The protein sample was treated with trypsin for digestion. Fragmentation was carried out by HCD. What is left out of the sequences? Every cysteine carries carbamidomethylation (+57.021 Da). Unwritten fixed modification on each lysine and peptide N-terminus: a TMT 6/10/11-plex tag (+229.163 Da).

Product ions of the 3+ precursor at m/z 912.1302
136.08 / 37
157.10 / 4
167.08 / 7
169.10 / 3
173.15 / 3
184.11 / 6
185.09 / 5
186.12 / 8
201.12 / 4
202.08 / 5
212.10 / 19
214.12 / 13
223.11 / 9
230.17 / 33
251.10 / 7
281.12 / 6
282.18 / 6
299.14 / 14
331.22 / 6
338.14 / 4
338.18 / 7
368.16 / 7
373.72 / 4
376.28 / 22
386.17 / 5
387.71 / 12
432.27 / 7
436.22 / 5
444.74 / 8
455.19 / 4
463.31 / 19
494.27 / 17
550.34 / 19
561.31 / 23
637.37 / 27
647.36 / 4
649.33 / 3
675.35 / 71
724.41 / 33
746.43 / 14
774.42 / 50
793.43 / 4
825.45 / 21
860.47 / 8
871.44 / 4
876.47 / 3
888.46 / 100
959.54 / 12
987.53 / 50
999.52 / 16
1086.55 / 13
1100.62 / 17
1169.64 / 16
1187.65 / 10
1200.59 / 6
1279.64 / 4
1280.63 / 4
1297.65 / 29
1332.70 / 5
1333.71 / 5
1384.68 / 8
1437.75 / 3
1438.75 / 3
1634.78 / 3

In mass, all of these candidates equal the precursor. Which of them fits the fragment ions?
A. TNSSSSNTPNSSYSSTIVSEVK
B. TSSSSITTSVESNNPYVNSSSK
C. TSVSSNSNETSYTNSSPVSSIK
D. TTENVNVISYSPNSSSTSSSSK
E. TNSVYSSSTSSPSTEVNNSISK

Candidate D: TTENVNVISYSPNSSSTSSSSK. Counting the matched b and y ions gives 2 for A, 5 for B, 2 for C, 23 for D and 3 for E.

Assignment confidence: almost certain, 99%
Fragment assignments: b6 = 888.46, b4 = 675.35, b7 = 987.53, b5 = 774.42, immonium Y = 136.08, y5 = 724.41, intact tag = 230.17, y11 = 1297.65, y4 = 637.37, b3 = 561.31, y1 = 376.28, y6 = 825.45, internal PN = 212.10, y3 = 550.34, y2 = 463.31, b8 = 1100.62, b9-H2O = 1169.64, y8 = 999.52, internal SPN = 299.14, a5 = 746.43, y9 = 1086.55, internal NV = 214.12, a7 = 959.54, b9 = 1187.65, internal SY-CO = 223.11, internal NV-CO = 186.12, y12 = 1384.68, a6 = 860.47, b2 = 432.27, internal SP-H2O = 167.08, internal SY = 251.10, internal SPN-H2O = 281.12, internal PN-CO = 184.11, y10 = 1200.59, b1 = 331.22, b10-H2O iso1 = 1333.71, internal SPNS = 386.17, internal SP = 185.09, internal NS = 202.08, b10-H2O = 1332.70, b6-NH3 = 871.44, y11-NH3 = 1280.63, a4 = 647.36, internal SYS = 338.14, y11-H2O = 1279.64, internal IS = 201.12, internal SP-CO = 157.10, y11++ = 649.33, y14 = 1634.78, b11 iso1 = 1438.75, b11 = 1437.75